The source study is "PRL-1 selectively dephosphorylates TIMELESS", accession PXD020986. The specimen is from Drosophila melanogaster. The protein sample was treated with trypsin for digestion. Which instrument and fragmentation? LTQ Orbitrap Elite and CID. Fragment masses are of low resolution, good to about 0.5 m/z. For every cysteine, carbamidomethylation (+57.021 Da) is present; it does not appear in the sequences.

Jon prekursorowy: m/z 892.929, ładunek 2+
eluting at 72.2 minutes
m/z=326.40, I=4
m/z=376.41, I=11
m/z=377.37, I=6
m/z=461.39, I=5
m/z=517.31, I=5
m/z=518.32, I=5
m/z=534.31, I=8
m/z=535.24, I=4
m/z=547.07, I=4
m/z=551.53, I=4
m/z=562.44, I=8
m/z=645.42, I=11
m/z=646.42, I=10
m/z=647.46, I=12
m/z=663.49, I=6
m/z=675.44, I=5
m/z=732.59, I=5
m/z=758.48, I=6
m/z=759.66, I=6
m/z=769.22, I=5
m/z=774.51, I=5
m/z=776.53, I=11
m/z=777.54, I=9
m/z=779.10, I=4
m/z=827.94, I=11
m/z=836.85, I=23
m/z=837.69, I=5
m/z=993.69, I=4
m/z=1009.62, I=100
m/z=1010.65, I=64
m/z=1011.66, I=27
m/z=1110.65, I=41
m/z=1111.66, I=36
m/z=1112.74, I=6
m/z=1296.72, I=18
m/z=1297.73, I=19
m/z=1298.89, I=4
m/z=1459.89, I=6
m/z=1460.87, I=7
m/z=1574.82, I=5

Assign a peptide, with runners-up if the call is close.
IPDYWTPETMYGLAK
Estimated probability: 99%

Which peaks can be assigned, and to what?
1009.62 -> y9 | 1010.65 -> y9 M+1 | 1110.65 -> y10 | 1111.66 -> y10 M+1 | 836.85 -> y14^2+ | 1296.72 -> y11 | 647.46 -> a5 | 776.53 -> b6 | 534.31 -> y5-NH3 | 1460.87 -> y12 M+1 | 1459.89 -> y12 | 758.48 -> b6-H2O | 461.39 -> a4 | 1574.82 -> y13 | 675.44 -> b5 | 779.10 -> y13-H2O^2+ | 326.40 -> b3 | 551.53 -> y5

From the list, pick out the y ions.
y5, y9, y10, y11, y12, y13 and y14.